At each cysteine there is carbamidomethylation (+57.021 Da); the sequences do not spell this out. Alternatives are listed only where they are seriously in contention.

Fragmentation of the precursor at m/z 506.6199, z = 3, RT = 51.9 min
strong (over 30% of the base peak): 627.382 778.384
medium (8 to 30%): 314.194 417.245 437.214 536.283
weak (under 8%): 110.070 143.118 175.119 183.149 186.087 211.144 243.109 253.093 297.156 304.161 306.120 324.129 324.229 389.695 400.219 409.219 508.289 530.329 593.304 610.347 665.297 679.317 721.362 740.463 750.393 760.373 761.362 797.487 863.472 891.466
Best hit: HDAIVGQGIPIIER, 99%
Modified residues: none; Share of listed intensity explained: 96%; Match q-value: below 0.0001; Organism: Sordaria macrospora
Peak labels: 175.119 y1; 304.161 y2; 417.245 y3; 530.329 y4; 627.382 y5; 314.194 y5(2+); 740.463 y6; 797.487 y7; 253.093 b2; 324.129 b3; 437.214 b4; 536.283 b5; 593.304 b6; 297.156 b6(2+); 721.362 b7; 778.384 b8; 389.695 b8(2+); 891.466 b9; 400.219 y3-NH3; 306.120 b3-H2O; 760.373 b8-H2O; 761.362 b8-NH3; 409.219 a4; 508.289 a5; 750.393 a8; 863.472 a9; 183.149 internal IP-CO; 186.087 internal GQ; 211.144 internal IP; 243.109 internal GQG; 324.229 internal IPI; 110.070 imm(H)

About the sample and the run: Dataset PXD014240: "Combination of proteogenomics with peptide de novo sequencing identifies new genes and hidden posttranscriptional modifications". The sample originates from Sordaria macrospora. The sample: strain: R19027 (wild type); genotype: wild type; genome: PRJNA391581; material: mycelium; time: 7 days; medium: BMM liquid medium; method: trypsin digestion, pH 8. Protein digestion was performed with trypsin.